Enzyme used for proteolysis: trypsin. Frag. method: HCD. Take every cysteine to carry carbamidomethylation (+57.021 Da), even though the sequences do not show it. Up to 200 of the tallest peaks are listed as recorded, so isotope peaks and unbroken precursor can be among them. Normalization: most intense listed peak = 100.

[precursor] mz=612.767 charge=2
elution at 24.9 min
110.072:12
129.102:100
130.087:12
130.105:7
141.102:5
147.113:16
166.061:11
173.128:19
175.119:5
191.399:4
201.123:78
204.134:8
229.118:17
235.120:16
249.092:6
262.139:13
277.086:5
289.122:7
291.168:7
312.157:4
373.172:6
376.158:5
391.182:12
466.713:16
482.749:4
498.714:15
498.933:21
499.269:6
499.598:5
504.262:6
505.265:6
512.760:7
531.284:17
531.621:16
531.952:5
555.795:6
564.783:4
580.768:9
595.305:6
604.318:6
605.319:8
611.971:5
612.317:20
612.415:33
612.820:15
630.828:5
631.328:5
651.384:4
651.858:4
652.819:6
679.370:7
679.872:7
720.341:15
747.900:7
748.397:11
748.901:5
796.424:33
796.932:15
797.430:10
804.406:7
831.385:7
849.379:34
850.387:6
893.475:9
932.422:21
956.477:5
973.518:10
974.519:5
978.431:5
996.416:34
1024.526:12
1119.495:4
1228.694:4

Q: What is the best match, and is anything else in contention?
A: DIM[Oxidation]EDTIEDK - 0.99

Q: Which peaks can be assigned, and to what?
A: 147.113 = y1 +K, 262.139 = y2 +D, 391.182 = y3 +E, 504.262 = y4 +I, 605.319 = y5 +T, 720.341 = y6 +D, 849.379 = y7 +E, 996.416 = y8 +M[Oxidation], 498.714 = y8 2+, 229.118 = b2 +DI, 376.158 = b3 +M[Oxidation], 129.102 = y1-H2O, 130.087 = y1-NH3, 373.172 = y3-H2O, 932.422 = y8-CH4SO, 466.713 = y8-CH4SO 2+, 312.157 = b3-CH4SO, 201.123 = a2, 580.768 = prec-CH4SO 2+, 130.105 = y1-H2O isotope, 850.387 = y7 isotope

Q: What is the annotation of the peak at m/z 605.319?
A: m/z 605.319 = y5; the last 5 residues (TIEDK), charge 1+.

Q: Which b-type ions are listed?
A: b2 and b3.

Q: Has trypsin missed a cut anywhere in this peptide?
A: No, none.